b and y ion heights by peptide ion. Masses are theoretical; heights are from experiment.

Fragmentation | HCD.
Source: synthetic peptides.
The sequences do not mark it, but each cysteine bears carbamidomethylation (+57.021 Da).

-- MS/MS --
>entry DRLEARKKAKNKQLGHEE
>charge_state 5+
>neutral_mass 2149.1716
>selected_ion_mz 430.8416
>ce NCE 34
|Peak m/z|height|assignment|
|:---|:---|:---|
|148.0604|758|y1|
|272.1353|260|b2|
|277.1030|68|y2|
|292.6374|69|y5^2|
|333.2016|189|b8^3|
|356.6667|27|y6^2|
|356.8806|136|b9^3|
|371.2037|132|b6^2|
|385.2194|146|b3|
|399.5789|329|b10^3|
|414.1619|298|y3|
|427.9019|19|y11^3|
|435.2512|249|b7^2|
|437.5932|259|b11^3|
|471.1834|743|y4|
|480.2916|809|b12^3|
|499.2987|292|b8^2|
|514.2620|1000|b4|
|522.9777|239|b13^3|
|534.8173|112|b9^2|
|541.7831|57|y9^2|
|546.3129|55|y14^3|
|560.6724|32|b14^3|
|579.6796|147|b15^3|
|584.2675|447|y5|
|598.8647|213|b10^2|
|625.3659|287|b16^3|
|655.8862|120|b11^2|
|719.9337|43|b12^2|

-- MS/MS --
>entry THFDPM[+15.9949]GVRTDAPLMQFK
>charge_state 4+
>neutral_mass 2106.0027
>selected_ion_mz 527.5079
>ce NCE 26
|Peak m/z|height|assignment|
|:---|:---|:---|
|147.1128|110|y1|
|239.1139|243|b2|
|251.1082|11|b4^2|
|277.1438|19|y4^2|
|294.1812|103|y2|
|299.6346|40|b5^2|
|382.2122|321|y6^2|
|386.1823|82|b3|
|422.2398|100|y3|
|425.1925|15|b11^3|
|501.2092|540|b4|
|536.2742|408|y14^3|
|553.2803|407|y4|
|598.2620|292|b5|
|605.2835|13|b16^3|
|637.2852|230|b11^2|
|653.3528|20|y11^2|
|666.3643|162|y5|
|672.8037|1000|b12^2|
|681.8635|190|y12^2|
|755.3812|76|y13^2|
|763.4171|101|y6|
|777.8721|76|b14^2|
|803.9077|18|y14^2|

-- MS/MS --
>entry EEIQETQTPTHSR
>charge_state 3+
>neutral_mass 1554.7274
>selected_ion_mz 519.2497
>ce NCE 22
|Peak m/z|height|assignment|
|:---|:---|:---|
|175.1190|6|y1|
|200.1086|3|y3^2|
|250.6324|2|y4^2|
|259.0925|271|b2|
|262.1510|19|y2|
|299.1588|124|y5^2|
|349.6826|138|y6^2|
|372.1765|52|b3|
|399.2099|10|y3|
|413.7119|123|y7^2|
|464.2358|716|y8^2|
|528.7571|1000|y9^2|
|592.7864|813|y10^2|
|597.3104|113|y5|
|629.2777|10|b5|
|649.3284|360|y11^2|
|698.3580|36|y6|
|713.8497|18|y12^2|
|730.3254|4|b6|
|826.4166|8|y7|
|858.3840|4|b7|
|927.4643|10|y8|
|959.4316|2|b8|
|1056.5068|7|y9|

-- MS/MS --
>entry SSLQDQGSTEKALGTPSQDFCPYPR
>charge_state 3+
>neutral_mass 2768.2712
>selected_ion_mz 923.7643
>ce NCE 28
|Peak m/z|height|assignment|
|:---|:---|:---|
|175.0713|80|b2|
|175.1190|27|y1|
|272.1717|247|y2|
|288.1554|96|b3|
|346.6629|19|y5^2|
|416.2140|161|b4|
|435.2350|37|y3|
|531.2409|144|b5|
|532.2878|395|y4|
|616.7913|94|b12^2|
|633.7822|1000|y10^2|
|659.2995|81|b6|
|684.3061|103|y11^2|
|692.3185|234|y5|
|716.3210|45|b7|
|752.3679|57|b15^2|
|803.3530|29|b8|
|839.3868|262|y6|
|868.9249|36|y15^2|
|954.4138|215|y7|
|983.9700|37|y17^2|
|1027.4860|27|y18^2|
|1033.4432|39|b10|
|1055.9967|128|y19^2|
|1082.4724|105|y8|
|1120.0260|69|y20^2|
|1161.5382|38|b11|
|1169.5044|227|y9|
|1177.5396|137|y21^2|
|1232.5753|111|b12|
|1241.5688|58|y22^2|
|1249.5607|38|b23^2|
|1266.5571|761|y10|
|1345.6594|71|b13|
|1367.6049|64|y11|
|1402.6809|38|b14|
|1424.6263|255|y12|
|1503.7285|113|b15|
|1537.7104|37|y13|
|1608.7476|45|y14|

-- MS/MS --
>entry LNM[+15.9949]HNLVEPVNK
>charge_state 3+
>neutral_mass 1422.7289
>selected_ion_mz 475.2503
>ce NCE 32
|Peak m/z|height|assignment|
|:---|:---|:---|
|147.1128|111|y1|
|228.1343|77|b2|
|229.1421|116|y4^2|
|256.6179|7|b4^2|
|261.1557|684|y2|
|313.6394|183|b5^2|
|343.1976|20|y6^2|
|360.2242|123|y3|
|370.1814|96|b6^2|
|375.1697|19|b3|
|419.7156|9|b7^2|
|457.2769|1000|y4|
|484.2369|61|b8^2|
|512.2286|86|b4|
|525.2905|108|y9^2|
|532.7633|6|b9^2|
|586.3195|299|y5|
|598.8082|54|y10^2|
|626.2715|395|b5|
|639.3190|15|b11^2|
|655.8297|109|y11^2|
|685.3879|214|y6|
|739.3556|272|b6|
|798.4720|62|y7|
|838.4240|50|b7|
|912.5149|64|y8|
|967.4666|37|b8|
|1049.5739|37|y9|

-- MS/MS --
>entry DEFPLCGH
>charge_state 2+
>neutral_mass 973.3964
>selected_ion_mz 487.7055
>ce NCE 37
|Peak m/z|height|assignment|
|:---|:---|:---|
|156.0768|753|y1|
|213.0982|491|y2|
|243.6101|5|y4^2|
|245.0768|977|b2|
|292.1365|490|y5^2|
|365.6707|25|y6^2|
|373.1289|1000|y3|
|392.1452|11|b3|
|486.2129|445|y4|
|583.2657|793|y5|
|730.3341|89|y6|

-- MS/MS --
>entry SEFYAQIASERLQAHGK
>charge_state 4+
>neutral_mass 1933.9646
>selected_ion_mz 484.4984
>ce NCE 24
|Peak m/z|height|assignment|
|:---|:---|:---|
|147.1128|12|y1|
|204.1343|23|y2|
|217.0819|175|b2|
|341.1932|7|y3|
|342.5211|14|y9^3|
|364.1503|88|b3|
|366.2001|69|y10^3|
|403.8948|39|y11^3|
|405.2407|7|y7^2|
|412.2303|10|y4|
|446.5810|9|y12^3|
|469.7620|34|y8^2|
|470.2600|31|y13^3|
|513.2780|492|y9^2|
|524.6145|49|y14^3|
|527.2136|77|b4|
|540.2889|39|y5|
|548.7965|1000|y10^2|
|573.6373|151|y15^3|
|598.2507|110|b5|
|605.3386|530|y11^2|
|653.3729|6|y6|
|669.3679|115|y12^2|
|704.8864|266|y13^2|
|726.3093|133|b6|
|786.4181|44|y14^2|
|839.3934|24|b7|

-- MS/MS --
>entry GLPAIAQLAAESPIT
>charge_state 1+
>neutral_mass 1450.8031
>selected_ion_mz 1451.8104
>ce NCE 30
|Peak m/z|height|assignment|
|:---|:---|:---|
|268.1656|183|b3|
|330.2024|378|y3|
|339.2027|715|b4|
|417.2344|166|y4|
|452.2867|766|b5|
|523.3239|820|b6|
|617.3141|39|y6|
|651.3824|1000|b7|
|688.3512|65|y7|
|764.4665|998|b8|
|801.4352|60|y8|
|835.5036|783|b9|
|906.5407|477|b10|
|1035.5834|293|b11|
|1122.6154|208|b12|

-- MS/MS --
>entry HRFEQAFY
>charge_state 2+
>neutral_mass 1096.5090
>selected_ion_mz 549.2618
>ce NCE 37
|Peak m/z|height|assignment|
|:---|:---|:---|
|182.0812|320|y1|
|285.6428|96|b4^2|
|329.1496|137|y2|
|349.6721|1000|b5^2|
|385.1906|275|b6^2|
|441.2357|20|b3|
|570.2783|342|b4|
|698.3369|496|b5|
|769.3740|562|b6|
|916.4424|70|b7|
|960.4574|35|y7|

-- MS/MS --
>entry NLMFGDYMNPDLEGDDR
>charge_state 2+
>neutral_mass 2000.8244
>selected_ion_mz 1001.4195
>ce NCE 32
|Peak m/z|height|assignment|
|:---|:---|:---|
|175.1190|274|y1|
|228.1343|699|b2|
|290.1459|462|y2|
|359.1747|633|b3|
|462.1943|276|y4|
|591.2369|204|y5|
|704.3210|595|y6|
|819.3479|86|y7|
|916.4007|1000|y8|
|1030.4436|546|y9|
|1161.4841|414|y10|
|1324.5474|426|y11|
|1439.5743|113|y12|
|1496.5958|649|y13|
|1643.6642|469|y14|
|1774.7047|99|y15|

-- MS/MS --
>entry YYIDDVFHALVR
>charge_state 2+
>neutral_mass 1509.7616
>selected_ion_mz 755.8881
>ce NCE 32
|Peak m/z|height|assignment|
|:---|:---|:---|
|175.1190|180|y1|
|274.1874|67|y2|
|327.1339|748|b2|
|371.7216|49|y6^2|
|387.2714|107|y3|
|421.2558|42|y7^2|
|440.2180|37|b3|
|458.3085|284|y4|
|478.7693|107|y8^2|
|536.2827|155|y9^2|
|555.2449|40|b4|
|592.8248|333|y10^2|
|595.3674|444|y5|
|670.2719|60|b5|
|674.3564|177|y11^2|
|742.4359|700|y6|
|769.3403|14|b6|
|841.5043|348|y7|
|916.4087|8|b7|
|956.5312|374|y8|
|1071.5582|1000|y9|
|1124.5048|28|b9|
|1184.6422|767|y10|
|1237.5887|17|b10|
|1336.6572|8|b11|
|1347.7056|68|y11|